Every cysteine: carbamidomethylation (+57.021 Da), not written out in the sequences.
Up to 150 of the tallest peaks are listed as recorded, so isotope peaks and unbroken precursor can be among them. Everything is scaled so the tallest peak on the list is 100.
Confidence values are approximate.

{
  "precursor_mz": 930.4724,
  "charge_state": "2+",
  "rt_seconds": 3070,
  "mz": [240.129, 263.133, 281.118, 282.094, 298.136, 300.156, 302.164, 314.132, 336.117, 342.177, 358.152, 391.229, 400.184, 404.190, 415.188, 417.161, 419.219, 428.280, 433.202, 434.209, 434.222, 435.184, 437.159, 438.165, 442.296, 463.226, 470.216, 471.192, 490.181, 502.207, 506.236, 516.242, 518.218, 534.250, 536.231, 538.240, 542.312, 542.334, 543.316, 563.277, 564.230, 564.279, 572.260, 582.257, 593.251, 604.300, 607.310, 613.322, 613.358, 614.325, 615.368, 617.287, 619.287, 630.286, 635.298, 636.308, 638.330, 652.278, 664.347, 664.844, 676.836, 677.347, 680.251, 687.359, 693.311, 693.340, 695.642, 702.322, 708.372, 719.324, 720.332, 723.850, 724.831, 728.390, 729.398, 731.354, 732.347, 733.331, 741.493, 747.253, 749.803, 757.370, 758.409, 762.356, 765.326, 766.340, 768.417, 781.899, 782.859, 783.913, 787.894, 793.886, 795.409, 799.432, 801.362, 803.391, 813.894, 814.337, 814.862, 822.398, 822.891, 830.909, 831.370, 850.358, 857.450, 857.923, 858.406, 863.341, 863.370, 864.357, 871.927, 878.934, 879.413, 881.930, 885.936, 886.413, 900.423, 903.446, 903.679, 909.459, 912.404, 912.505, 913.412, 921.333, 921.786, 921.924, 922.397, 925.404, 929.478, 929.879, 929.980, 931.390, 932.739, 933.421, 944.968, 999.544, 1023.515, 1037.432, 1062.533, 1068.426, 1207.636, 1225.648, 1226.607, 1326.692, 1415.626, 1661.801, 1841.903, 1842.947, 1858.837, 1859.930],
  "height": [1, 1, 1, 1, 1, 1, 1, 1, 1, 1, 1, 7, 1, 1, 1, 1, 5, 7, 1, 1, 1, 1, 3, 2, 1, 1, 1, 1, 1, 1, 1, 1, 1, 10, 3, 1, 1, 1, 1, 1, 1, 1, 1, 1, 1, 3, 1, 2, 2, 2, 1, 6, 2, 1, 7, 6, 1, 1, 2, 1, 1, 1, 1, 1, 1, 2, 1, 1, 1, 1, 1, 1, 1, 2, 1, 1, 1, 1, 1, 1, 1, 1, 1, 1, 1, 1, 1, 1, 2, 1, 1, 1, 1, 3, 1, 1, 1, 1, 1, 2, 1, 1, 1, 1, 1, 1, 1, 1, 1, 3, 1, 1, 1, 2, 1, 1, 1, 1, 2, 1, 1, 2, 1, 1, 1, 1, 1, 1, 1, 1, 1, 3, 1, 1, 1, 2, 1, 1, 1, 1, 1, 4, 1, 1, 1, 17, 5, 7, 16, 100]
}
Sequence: VVGYDTPSELADANPALK, very strong
Modifications: none; Calculated monoisotopic mass: 1858.9313 Da; Error: -0.5 ppm; Intensity explained: 53%; Residues the ladder does not order: G3-Y4, S8-E9, P15-K18
Matched peaks: int(LAD) 300.156 | int(DTP) 314.132 | int(GYD) 336.117 | b4 419.219 | y4 428.280 | int(VGYD) 435.184 | b5-H2O 516.242 | b5 534.250 | y5 542.334 | a6 607.310 | y12++ 613.322 | y6 613.358 | b6-H2O 617.287 | b6 635.298 | y7 728.390 | y7 isotope 729.398 | b7 732.347 | y15-H2O++ 793.886 | y8 799.432 | b8-H2O 801.362 | y16-H2O++ 822.398 | y17-H2O++ 871.927 | y9 912.505 | y12-H2O 1207.636 | y12 1225.648 | y13 1326.692 | b14-NH3 1415.626 | y16 1661.801 | precursor 1859.930

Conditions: The proteins had been digested by trypsin.